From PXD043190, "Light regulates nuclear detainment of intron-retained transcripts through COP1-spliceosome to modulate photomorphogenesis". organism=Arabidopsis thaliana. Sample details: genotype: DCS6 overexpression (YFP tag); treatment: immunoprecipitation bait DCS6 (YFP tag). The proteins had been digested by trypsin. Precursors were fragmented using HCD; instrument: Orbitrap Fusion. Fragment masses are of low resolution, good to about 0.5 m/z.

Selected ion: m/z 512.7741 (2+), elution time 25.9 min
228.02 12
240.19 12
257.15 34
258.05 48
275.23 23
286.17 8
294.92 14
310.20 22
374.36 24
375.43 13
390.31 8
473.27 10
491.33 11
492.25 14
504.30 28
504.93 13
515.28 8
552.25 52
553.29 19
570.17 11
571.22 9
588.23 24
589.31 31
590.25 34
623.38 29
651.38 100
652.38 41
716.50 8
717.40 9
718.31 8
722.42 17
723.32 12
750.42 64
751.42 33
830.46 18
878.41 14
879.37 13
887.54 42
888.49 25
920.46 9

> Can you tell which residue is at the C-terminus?
Lysine [K].

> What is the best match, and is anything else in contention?
#1 HGDLEVVQK: 99%

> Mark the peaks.
y2 at 275.23, y3 at 374.36, y4 at 473.27, y7 at 830.46, y8 at 887.54, b3 at 310.20, b5 at 552.25, b6 at 651.38, b7 at 750.42, b8 at 878.41, y2-H2O at 257.15, a6 at 623.38, a7 at 722.42, b5 iso1 at 553.29, b6 iso1 at 652.38, b7 iso1 at 751.42, y8 iso1 at 888.49

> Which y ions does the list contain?
y2, y3, y4, y7 and y8.

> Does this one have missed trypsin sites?
None were missed.

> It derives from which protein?
WIT1/2 N-terminal helical bundle domain-containing protein (AXX17_At2g28560, A0A178VW20), residues 137 to 145; it is shared, with other genes numbering 2.

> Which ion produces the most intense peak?
That's b6 at m/z 651.38, in other words the first 6 residues (HGDLEV), charge 1+.